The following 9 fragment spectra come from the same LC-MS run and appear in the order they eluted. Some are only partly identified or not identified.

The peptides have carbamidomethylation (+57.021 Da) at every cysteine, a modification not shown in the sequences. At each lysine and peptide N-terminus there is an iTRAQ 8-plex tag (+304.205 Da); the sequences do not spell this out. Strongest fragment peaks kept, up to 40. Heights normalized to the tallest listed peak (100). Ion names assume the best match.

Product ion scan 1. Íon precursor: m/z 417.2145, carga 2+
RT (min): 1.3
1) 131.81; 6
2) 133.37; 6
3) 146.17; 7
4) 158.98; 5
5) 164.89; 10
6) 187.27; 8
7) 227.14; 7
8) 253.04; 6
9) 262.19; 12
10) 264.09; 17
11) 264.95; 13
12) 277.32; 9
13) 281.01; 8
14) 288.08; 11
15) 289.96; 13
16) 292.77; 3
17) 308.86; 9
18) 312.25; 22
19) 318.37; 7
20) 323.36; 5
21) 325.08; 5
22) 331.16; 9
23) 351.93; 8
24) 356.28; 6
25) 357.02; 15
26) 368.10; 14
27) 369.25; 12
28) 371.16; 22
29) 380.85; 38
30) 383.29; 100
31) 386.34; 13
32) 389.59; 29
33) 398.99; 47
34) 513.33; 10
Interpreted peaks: none
ID: unknown

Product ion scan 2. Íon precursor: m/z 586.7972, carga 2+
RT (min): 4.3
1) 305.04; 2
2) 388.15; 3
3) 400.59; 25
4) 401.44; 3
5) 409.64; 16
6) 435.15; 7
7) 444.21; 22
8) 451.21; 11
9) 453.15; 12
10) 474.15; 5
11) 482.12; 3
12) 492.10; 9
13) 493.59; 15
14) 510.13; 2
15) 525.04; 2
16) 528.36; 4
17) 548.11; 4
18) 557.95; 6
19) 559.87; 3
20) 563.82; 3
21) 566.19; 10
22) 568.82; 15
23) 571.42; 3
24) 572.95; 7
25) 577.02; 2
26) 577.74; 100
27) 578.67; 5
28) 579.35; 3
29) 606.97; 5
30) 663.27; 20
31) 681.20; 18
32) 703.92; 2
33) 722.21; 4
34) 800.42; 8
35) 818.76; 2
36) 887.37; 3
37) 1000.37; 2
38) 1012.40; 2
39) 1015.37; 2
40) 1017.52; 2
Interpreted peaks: none
ID: not identified

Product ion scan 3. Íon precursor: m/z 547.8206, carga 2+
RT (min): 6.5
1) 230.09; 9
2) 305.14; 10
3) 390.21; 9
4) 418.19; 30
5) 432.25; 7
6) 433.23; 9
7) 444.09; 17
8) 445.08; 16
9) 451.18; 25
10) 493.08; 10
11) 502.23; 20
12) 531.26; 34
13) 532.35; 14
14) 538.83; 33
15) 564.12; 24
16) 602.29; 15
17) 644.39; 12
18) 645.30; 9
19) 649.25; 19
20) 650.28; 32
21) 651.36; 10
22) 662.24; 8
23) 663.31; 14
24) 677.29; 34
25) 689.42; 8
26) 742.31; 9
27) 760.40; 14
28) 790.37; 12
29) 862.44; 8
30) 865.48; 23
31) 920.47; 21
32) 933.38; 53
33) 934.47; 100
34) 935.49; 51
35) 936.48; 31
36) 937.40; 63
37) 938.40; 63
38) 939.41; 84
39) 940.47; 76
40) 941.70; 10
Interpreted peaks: 493.08 (y4) | 564.12 (y5 +A) | 677.29 (y6 +I) | 418.19 (b1 +L) | 531.26 (b2 +I) | 602.29 (b3 +A) | 689.42 (b4 +S) | 760.40 (b5 +A) | 920.47 (b6 +C) | 742.31 (b5-H2O) | 390.21 (a1) | 538.83 (prec-H2O++) | 532.35 (b2 isotope)
ID: LIASACR
How sure: 95%

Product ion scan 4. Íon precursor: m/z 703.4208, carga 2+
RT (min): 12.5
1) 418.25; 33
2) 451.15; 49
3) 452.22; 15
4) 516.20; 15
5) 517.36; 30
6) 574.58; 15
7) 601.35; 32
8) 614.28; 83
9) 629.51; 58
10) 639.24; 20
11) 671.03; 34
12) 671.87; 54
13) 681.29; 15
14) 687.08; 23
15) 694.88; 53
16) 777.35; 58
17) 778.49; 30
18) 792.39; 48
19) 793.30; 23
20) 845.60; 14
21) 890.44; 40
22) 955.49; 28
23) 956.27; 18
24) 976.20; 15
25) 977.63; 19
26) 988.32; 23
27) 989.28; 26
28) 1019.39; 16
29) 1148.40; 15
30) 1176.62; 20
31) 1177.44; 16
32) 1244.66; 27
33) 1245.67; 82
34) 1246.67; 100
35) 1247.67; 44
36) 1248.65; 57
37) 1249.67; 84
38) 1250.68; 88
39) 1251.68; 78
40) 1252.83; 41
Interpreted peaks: none
ID: unidentified

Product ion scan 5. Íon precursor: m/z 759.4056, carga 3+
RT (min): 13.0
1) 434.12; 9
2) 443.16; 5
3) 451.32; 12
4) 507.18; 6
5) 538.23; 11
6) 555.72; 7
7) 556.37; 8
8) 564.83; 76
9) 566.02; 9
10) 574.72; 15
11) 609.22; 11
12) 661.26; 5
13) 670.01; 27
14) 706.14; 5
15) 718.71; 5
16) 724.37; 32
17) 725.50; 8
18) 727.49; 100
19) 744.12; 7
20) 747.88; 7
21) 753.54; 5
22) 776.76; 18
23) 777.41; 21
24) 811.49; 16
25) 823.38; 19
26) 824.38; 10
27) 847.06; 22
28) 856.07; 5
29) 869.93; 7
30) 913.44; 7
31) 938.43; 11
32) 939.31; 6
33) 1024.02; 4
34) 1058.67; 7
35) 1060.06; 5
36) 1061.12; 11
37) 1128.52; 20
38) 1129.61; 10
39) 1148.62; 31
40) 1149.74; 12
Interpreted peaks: none
ID: unassigned

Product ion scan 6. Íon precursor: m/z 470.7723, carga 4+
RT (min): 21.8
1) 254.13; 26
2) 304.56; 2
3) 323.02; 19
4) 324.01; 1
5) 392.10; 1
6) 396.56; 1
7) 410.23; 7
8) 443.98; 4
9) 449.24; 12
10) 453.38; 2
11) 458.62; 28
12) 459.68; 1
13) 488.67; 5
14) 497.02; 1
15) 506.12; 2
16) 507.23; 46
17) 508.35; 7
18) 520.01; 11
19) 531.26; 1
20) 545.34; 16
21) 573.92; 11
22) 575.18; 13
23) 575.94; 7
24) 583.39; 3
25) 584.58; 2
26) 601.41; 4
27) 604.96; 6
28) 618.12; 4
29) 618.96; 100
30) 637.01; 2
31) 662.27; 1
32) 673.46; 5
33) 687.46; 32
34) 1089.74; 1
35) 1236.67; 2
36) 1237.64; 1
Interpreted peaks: none
ID: none found

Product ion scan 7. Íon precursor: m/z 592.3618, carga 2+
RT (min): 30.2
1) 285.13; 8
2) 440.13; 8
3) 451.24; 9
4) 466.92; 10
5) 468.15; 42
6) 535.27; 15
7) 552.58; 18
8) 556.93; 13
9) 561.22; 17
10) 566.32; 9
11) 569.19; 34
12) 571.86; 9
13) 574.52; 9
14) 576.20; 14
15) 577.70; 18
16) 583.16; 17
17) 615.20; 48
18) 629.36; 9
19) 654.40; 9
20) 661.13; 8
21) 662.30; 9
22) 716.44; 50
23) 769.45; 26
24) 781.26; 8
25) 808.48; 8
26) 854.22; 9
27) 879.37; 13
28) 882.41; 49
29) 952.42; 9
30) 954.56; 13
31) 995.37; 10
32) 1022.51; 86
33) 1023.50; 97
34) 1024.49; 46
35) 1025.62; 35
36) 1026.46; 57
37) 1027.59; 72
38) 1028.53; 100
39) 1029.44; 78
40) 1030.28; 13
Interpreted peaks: none
ID: no reliable match

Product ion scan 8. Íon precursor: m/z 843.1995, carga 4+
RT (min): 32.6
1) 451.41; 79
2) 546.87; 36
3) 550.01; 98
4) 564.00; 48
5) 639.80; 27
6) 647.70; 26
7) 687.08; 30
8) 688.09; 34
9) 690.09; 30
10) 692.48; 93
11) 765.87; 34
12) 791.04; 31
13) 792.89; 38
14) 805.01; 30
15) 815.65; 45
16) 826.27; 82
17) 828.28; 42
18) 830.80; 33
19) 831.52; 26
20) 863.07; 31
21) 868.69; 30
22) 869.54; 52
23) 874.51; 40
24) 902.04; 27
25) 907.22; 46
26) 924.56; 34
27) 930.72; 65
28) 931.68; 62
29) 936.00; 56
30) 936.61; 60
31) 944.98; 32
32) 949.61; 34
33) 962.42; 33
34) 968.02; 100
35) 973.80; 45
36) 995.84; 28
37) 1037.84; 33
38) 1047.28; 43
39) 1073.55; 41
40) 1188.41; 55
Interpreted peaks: none
ID: no confident match

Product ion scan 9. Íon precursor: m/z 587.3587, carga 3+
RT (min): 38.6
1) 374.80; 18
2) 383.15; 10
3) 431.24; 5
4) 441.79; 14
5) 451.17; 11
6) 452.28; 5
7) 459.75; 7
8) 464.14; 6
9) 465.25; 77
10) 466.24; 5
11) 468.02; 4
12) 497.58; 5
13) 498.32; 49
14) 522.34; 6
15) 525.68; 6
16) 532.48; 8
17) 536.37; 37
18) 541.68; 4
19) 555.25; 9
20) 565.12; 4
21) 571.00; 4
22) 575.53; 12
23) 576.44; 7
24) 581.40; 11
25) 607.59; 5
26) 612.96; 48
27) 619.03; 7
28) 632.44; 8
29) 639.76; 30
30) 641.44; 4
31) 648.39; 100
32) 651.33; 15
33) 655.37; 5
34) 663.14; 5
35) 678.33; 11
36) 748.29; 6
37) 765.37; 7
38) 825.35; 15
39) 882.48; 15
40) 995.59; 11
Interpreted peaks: none
ID: unidentified

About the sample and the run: The sample was obtained from Saccharomyces cerevisiae. The study presents a quality control platform for isobaric-tag (TMTpro) quantification built on a Triple Knock-Out yeast digest standard, in which knockout channels reveal ratio compression from ion interference. Labelled standard digests are acquired with different acquisition methods to compare interference and instrument performance. Cleaved with trypsin. Peptides were fragmented with CID. MS2 resolution: low (0.5 m/z tolerance).